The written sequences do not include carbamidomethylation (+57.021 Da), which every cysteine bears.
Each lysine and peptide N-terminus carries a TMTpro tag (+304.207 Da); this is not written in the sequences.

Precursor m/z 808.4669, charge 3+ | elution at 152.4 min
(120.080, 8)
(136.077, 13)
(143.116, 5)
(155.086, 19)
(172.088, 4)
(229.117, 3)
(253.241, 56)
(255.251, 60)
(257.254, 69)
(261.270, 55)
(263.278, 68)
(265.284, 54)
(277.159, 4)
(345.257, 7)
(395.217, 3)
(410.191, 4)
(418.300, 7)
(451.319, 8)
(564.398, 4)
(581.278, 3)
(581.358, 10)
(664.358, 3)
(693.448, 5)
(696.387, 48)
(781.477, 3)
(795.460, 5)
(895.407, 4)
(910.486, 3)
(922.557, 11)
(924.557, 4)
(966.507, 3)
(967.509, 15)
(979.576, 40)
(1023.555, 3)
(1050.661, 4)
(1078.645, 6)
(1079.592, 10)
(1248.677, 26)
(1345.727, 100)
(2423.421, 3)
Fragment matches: 451.319 y1; 564.398 y2; 693.448 y3; 1023.555 y6; 1248.677 y9; 1345.727 y10; 418.300 b1; 581.358 b2; 696.387 b3; 922.557 b5; 979.576 b6; 1078.645 b7; 664.358 y10-18^2+; 136.077 imm. Y
Candidate peptides: {"LYDILGVPPGASENELK": "90%"}
Modifications: only the fixed ones; Elemental formula: C98[13C]14H181N21[15N]4O33; Calculated monoisotopic mass: 2422.3605 Da; Precursor mass error: +7.6 ppm; Share of listed intensity explained: 37%; Precursor neutral mass: 2422.379 Da

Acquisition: The sample was prepared from Cricetulus griseus. Conditions of this sample: run type: fraction series; strain: CHO-K1 GS; material: cells; extract: tryptic peptides, high pH reversed-phase fraction; fraction: fraction 3. Cleavage enzyme: trypsin. Tandem mass spectra were obtained on timsTOF Pro.